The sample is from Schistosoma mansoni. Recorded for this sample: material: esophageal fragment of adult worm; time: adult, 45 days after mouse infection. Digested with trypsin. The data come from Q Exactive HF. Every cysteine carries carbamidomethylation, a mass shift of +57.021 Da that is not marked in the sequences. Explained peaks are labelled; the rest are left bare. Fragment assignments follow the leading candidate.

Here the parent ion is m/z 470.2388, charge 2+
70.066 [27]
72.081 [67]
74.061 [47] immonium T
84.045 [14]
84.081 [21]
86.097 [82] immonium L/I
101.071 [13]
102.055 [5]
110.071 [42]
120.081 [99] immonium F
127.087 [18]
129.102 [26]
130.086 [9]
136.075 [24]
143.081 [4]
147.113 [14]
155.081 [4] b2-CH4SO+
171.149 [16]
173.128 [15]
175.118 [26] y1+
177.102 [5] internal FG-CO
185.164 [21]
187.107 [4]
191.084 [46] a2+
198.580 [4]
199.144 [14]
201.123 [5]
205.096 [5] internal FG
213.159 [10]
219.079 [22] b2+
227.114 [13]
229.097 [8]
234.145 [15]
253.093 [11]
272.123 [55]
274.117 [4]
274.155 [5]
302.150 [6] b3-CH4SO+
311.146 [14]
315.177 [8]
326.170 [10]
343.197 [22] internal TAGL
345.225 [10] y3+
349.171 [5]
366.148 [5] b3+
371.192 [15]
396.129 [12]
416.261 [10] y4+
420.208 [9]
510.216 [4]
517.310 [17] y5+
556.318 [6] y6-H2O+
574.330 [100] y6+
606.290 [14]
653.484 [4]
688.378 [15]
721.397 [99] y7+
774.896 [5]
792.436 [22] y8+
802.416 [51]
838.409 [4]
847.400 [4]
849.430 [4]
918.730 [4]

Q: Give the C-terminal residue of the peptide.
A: R = arginine.

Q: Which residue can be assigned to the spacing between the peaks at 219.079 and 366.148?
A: The gap comes to 147.069. The residue that fits is phenylalanine (F), residue mass 147.068.

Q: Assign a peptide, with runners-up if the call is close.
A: M(ox)AFGTAGLR (prob. 0.99)

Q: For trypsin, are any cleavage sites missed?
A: Missed cleavages: none.